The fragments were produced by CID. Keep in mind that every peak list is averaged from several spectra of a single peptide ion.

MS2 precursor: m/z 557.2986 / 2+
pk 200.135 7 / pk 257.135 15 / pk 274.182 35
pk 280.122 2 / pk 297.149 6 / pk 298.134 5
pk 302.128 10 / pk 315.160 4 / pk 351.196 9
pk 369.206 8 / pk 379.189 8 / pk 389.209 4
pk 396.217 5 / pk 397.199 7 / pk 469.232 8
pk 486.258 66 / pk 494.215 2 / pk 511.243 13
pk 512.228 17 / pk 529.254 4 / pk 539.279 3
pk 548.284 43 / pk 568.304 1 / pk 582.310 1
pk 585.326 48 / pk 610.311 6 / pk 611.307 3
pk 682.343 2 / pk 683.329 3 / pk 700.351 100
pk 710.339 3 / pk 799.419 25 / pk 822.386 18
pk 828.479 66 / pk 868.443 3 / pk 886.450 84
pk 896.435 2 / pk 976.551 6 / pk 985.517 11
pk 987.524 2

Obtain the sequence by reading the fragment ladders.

The precursor, m/z 557.2986 with charge state 2+, has neutral mass 1112.583 Da.

With water plus a proton (19.018) as the starting point, the y ladder from the C-terminus reads:
y2 274.182: +255.164 = possibly R + V
y3 389.209: +115.027 = D
y4 486.258: +97.049 = P
y5 585.326: +99.068 = V
y6 700.351: +115.025 = D
y7 799.419: +99.068 = V
y8 886.450: +87.031 = S
y9 985.517: +99.067 = V
Gap between the last y ion and the whole peptide (MH+): 128.07 = Q

b series, read from the N-terminus, starting from a proton (1.007):
b(n) 315.160: +314.153 = possibly Q + W
b(n) 529.254: +214.094 = possibly D + V

Result: QVSVDVPD(255.164 Da), incomplete where a mass is shown.

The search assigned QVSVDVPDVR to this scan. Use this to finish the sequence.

VR weighs 255.170, for the gap of 255.164.
The peptide's calculated mass is 1112.583 Da.

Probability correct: 99%
Peaks accounted for: [(274.182, "y2"), (389.209, "y3"), (486.258, "y4"), (585.326, "y5"), (700.351, "y6"), (799.419, "y7"), (886.450, "y8"), (985.517, "y9"), (315.160, "b3"), (529.254, "b5"), (469.232, "y4-NH3"), (568.304, "y5-NH3"), (682.343, "y6-H2O"), (683.329, "y6-NH3"), (868.443, "y8-H2O"), (297.149, "b3-H2O"), (298.134, "b3-NH3"), (396.217, "b4-H2O"), (397.199, "b4-NH3"), (511.243, "b5-H2O"), (512.228, "b5-NH3"), (610.311, "b6-H2O"), (822.386, "b8-H2O"), (200.135, "a2"), (548.284, "p-H2O 2+"), (302.128, "internal SVD"), (611.307, "b6-H2O iso1")]